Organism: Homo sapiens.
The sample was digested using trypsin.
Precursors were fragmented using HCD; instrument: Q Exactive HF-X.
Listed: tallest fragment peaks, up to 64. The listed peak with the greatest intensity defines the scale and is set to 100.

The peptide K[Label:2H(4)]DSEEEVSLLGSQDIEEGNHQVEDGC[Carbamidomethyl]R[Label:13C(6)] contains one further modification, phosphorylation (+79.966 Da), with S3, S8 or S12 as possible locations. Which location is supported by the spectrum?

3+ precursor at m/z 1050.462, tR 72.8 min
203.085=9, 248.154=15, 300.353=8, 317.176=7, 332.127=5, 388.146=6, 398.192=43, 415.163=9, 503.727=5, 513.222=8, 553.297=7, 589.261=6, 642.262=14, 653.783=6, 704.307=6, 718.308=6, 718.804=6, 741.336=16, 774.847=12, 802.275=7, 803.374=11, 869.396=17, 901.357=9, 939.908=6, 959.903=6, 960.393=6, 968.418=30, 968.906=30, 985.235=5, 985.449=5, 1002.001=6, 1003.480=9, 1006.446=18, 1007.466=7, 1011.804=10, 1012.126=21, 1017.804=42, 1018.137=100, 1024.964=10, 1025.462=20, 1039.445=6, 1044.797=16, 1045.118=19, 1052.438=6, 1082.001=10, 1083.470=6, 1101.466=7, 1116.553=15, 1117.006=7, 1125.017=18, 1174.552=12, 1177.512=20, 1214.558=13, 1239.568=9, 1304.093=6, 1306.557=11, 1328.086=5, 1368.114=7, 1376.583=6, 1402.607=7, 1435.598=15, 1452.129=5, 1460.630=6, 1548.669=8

S3, not S8, is consistent with b7 at 901.357, y20^2+ at 1125.017 and y21^2+ at 1174.552. The evidence from y17^2+ at 968.418, y20^2+ at 1125.017 and b10 at 1214.558 fits S3 and not S12. The modification resides on S3; written in full, K[Label:2H(4)]DS[Phospho]EEEVSLLGSQDIEEGNHQVEDGC[Carbamidomethyl]R[Label:13C(6)].

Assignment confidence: confident
Annotation: 398.192 -> y3, 513.222 -> y4, 642.262 -> y5, 741.336 -> y6, 869.396 -> y7, 1006.446 -> y8, 503.727 -> y8^2+, 1177.512 -> y10, 589.261 -> y10^2+, 1306.557 -> y11, 653.783 -> y11^2+, 1435.598 -> y12, 718.308 -> y12^2+, 1548.669 -> y13, 774.847 -> y13^2+, 939.908 -> y16^2+, 968.418 -> y17^2+, 1024.964 -> y18^2+, 1125.017 -> y20^2+, 1174.552 -> y21^2+, 1368.114 -> y24^2+, 248.154 -> b2, 802.275 -> b6, 901.357 -> b7, 1101.466 -> b9, 1214.558 -> b10, 1376.583 -> b24^2+, 959.903 -> y17-NH3^2+, 1402.607 -> y25-H3PO4^2+, 317.176 -> b3-H3PO4, 704.307 -> b6-H3PO4, 803.374 -> b7-H3PO4, 1003.480 -> b9-H3PO4, 1083.470 -> b9-H2O, 1017.804 -> precursor-H3PO4^3+, 1044.797 -> precursor-NH3^3+, 388.146 -> internal GSQD, 718.804 -> y12^2+ isotope, 1018.137 -> precursor-H3PO4^3+ isotope, 1025.462 -> y18^2+ isotope